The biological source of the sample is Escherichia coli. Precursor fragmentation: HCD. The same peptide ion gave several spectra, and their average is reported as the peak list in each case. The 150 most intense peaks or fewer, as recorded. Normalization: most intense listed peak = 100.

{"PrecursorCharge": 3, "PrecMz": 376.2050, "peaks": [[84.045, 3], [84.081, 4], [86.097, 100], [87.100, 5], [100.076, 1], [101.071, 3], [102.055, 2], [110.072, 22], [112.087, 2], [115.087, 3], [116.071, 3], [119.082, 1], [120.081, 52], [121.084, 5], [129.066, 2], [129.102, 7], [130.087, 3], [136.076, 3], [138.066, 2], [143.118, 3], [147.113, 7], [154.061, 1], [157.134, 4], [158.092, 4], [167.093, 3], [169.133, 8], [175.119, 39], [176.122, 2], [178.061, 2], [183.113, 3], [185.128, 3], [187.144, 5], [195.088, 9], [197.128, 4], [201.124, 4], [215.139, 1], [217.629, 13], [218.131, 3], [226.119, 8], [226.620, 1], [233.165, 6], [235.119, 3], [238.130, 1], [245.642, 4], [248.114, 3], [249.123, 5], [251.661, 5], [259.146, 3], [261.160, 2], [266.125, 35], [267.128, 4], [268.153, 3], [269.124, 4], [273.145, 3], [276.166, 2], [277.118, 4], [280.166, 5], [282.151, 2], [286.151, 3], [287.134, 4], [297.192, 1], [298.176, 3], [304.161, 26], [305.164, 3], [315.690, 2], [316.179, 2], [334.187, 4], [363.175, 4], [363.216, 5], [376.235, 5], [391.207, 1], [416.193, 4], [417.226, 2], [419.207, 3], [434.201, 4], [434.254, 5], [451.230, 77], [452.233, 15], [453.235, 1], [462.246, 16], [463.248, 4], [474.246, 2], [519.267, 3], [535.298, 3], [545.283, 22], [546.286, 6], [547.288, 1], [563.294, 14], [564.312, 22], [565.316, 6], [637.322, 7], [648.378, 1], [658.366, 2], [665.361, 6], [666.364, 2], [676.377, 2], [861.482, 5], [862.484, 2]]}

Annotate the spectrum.
y(1) (175.119), y(2) (304.161), y(3) (451.230), y(3)^2 (226.119), y(4) (564.312), y(5) (665.361), y(7) (861.482), b(2) (129.066), b(3) (266.125), b(4) (363.175), b(5) (462.246), b(6) (563.294), b(6)^2 (282.151), b(7) (676.377), y(1)-NH3 (158.092), y(2)-H2O (286.151), y(2)-NH3 (287.134), y(3)-NH3 (434.201), b(3)-H2O (248.114), b(6)-H2O (545.283), b(6)-H2O^2 (273.145), b(7)-H2O (658.366), a(2) (101.071), a(3) (238.130), a(5) (434.254), a(6) (535.298), a(7) (648.378), int GH-CO (167.093), int PV-CO (169.133), int VT-H2O (183.113), int TL-CO (187.144), int GH (195.088), int PV (197.128), int VT (201.124), int TL (215.139), int LF-CO (233.165), int HP (235.119), int FE-CO (249.123), int LF (261.160), int FE (277.118), int PVT-H2O (280.166), int PVT (298.176), int HPV (334.187), int GHPV (391.207), imm E-H2O (84.045), imm L/I (86.097), imm E (102.055), imm H (110.072), imm R-NH3 (112.087), imm F (120.081), imm L/I 13C (87.100), imm F 13C (121.084), y(1) 13C (176.122), y(3)^2 13C (226.620), b(3) 13C (267.128), y(2) 13C (305.164), y(3) 13C (452.233), y(3) 13C2 (453.235), b(5) 13C (463.248), b(6)-H2O 13C (546.286), b(6)-H2O 13C2 (547.288), y(4) 13C (565.316), y(5) 13C (666.364), y(7) 13C (862.484)

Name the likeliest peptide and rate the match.
AGHPVTLFER (near certain, 99%)

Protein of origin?
Putative oxidoreductase YgfK (ygfK, Q46811), residues 572 to 581.

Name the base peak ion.
The signal at m/z 86.097 corresponds to imm L/I, namely the immonium ion of leucine or isoleucine.